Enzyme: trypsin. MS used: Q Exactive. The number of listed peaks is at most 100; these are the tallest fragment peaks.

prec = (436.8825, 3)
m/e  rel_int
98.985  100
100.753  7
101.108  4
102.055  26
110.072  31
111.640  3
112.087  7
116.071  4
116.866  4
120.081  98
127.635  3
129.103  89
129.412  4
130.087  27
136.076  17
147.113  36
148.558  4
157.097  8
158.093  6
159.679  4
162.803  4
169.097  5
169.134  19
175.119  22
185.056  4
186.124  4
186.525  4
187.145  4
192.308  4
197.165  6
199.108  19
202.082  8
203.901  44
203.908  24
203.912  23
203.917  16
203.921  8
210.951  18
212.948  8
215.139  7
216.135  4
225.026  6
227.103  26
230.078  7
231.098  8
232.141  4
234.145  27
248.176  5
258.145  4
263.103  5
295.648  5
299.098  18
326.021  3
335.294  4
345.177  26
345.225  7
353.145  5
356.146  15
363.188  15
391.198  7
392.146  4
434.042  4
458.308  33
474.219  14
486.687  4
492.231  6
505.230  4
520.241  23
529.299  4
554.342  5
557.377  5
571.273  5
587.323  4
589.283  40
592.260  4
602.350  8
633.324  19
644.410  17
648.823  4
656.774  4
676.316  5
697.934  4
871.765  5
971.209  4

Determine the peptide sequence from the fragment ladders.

Charge 3+ and m/z 436.8825 put the neutral mass of the precursor at 1307.626 Da.

Start at 19.018 (water plus a proton) and follow the y series from the C-terminus:
y1 147.113: +128.095 = K
y2 234.145: +87.032 = S
y3 363.188: +129.043 = E
y4 492.231: +129.043 = E
y5 589.283: +97.052 = P
y6 676.316: +87.033 = S
Between the last y ion and the whole peptide (MH+): 632.32 = a gap, left open

In the b series, reading runs from the N-terminus and begins at a proton (1.007):
b? 391.198: +390.191 = a gap, left open
b? 520.241: +129.043 = E
b? 633.324: +113.083 = L/I

Together the steps give {390.191}ELSPEESK, with each open stretch written as its mass. Mass does not tell L from I, so L stands for either.

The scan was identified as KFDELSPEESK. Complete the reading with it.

Gap 390.191 -> KFD (390.190)
Calculated mass 1307.625 Da; observed 1307.626 Da.

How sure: very strong
Peak annotations: {"Imm-F": 120.081, "y1-H2O": 129.103, "y5": 589.283, "y1": 147.113, "y1-NH3": 130.087, "y2": 234.145, "y3-H2O": 345.177, "Imm-E": 102.055, "b4": 520.241, "b5": 633.324, "y3": 363.188, "PEE internal": 356.146, "y4-H2O": 474.219, "b3": 391.198, "y4": 492.231, "y6": 676.316, "a2": 248.176, "y5-H2O": 571.273, "y2-H2O": 216.135, "a1": 101.108, "FDE internal": 392.146, "FDEL internal": 505.230}